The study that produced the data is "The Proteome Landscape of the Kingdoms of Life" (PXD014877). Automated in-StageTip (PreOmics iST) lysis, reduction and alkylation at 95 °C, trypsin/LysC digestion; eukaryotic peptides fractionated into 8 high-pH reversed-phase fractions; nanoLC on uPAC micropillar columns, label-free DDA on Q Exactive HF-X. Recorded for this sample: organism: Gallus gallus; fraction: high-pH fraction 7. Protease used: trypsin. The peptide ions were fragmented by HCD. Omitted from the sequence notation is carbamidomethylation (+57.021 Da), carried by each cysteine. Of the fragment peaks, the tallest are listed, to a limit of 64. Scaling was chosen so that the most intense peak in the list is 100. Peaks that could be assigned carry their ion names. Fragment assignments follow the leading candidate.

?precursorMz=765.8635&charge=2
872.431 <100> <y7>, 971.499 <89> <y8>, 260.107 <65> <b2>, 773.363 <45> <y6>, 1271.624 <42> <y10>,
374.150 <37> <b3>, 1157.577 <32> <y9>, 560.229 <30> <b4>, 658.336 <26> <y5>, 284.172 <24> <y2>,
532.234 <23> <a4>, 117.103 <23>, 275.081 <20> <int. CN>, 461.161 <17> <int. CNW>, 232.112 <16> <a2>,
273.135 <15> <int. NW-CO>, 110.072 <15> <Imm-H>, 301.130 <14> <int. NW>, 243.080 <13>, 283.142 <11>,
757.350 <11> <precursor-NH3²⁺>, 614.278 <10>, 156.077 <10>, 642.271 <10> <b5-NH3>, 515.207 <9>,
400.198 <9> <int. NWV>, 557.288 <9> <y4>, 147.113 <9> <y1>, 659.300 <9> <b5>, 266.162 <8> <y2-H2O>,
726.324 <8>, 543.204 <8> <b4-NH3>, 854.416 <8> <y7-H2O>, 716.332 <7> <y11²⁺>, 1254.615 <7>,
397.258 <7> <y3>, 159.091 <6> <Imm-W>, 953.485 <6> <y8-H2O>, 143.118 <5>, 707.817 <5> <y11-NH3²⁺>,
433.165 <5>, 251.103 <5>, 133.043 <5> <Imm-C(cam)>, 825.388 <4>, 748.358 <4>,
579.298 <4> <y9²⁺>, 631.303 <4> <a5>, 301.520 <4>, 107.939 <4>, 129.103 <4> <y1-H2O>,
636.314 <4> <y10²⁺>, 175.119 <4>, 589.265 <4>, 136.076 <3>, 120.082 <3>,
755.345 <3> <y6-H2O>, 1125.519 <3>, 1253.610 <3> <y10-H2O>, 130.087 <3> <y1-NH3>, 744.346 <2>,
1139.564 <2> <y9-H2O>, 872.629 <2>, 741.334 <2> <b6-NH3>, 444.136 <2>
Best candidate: VCNWVVDTCLHK (secure, 99%)
Formula: C66H103N19O19S2; Mass error: +0.4 ppm; Cleavages seen: 11 of 11